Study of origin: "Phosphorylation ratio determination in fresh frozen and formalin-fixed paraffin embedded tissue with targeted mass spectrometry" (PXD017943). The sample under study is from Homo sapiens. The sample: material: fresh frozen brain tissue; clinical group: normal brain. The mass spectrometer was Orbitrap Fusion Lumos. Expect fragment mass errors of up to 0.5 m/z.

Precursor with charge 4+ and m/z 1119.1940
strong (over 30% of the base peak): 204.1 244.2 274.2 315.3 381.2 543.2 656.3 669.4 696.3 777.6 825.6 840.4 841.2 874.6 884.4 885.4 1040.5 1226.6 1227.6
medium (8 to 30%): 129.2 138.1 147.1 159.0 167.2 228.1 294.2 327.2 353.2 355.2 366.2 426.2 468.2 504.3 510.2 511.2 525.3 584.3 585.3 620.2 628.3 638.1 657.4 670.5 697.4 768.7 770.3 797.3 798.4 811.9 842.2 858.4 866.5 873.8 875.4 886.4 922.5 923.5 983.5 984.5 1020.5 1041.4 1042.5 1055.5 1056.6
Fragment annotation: none
Plausible peptides: not identified